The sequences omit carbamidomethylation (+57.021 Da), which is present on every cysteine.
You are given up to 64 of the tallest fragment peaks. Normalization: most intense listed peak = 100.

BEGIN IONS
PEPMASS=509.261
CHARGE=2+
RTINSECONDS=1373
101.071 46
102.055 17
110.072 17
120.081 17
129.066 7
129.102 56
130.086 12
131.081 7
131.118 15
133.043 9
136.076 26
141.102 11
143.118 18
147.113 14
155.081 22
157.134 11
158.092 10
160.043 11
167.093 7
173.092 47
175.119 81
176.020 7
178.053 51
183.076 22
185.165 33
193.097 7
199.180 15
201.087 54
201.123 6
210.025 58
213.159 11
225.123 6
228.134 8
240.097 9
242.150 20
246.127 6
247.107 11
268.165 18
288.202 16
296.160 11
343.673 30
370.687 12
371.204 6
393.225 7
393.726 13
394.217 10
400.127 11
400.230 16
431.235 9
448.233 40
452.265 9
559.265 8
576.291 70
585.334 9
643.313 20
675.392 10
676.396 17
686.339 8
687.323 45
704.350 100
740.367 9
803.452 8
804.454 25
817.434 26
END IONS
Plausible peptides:
1. EAIQQCIR [very strong, 99%]
Chemical formula: C41H72N14O14S
Intensity explained: 46%
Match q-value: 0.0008
Residues whose order the peaks leave open: E1-A2
Ion assignments: 101.071 [Q immonium]; 102.055 [a1]; 133.043 [C(cam) immonium]; 158.092 [y1-NH3]; 173.092 [a2]; 175.119 [y1]; 183.076 [b2-H2O]; 201.087 [b2]; 242.150 [int(IQ)]; 288.202 [y2]; 296.160 [b3-H2O]; 448.233 [y3]; 559.265 [y4-NH3]; 576.291 [y4]; 687.323 [y5-NH3]; 704.350 [y5]; 817.434 [y6]

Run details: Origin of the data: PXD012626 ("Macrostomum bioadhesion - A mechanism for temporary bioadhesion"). The sample was obtained from Macrostomum lignano. The sample: strain: DV1; material: adhesive footprints. Proteins were cut into peptides with trypsin. Fragmentation was carried out by HCD, with Q Exactive as the instrument.